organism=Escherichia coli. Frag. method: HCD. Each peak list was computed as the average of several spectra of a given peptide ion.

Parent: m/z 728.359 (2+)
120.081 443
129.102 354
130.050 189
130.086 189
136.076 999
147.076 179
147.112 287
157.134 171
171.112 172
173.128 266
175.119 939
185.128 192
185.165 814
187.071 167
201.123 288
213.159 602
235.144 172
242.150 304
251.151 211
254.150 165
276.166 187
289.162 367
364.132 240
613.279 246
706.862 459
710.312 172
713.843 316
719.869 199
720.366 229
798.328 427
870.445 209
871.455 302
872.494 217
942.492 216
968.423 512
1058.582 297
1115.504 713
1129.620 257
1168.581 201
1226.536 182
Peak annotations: 120.081 -> imm. F; 136.076 -> imm. Y; 171.112 -> internal GL; 173.128 -> internal LS-CO; 175.119 -> y1; 185.165 -> a2; 201.123 -> internal LS; 213.159 -> b2; 242.150 -> internal LQ; 613.279 -> y10-H2O++; 798.328 -> y6; 968.423 -> y8; 1115.504 -> y9; 1226.536 -> y10-NH3
Potential peptides:
#1 VLQFGLSEEYDR (90%)
Mods: none | Formula: C65H98N16O22 | Intensity explained: 53% | Cleavages seen: 5 of 11 | Stretches of unproven order: V1-L2, G5-L6, S7-D11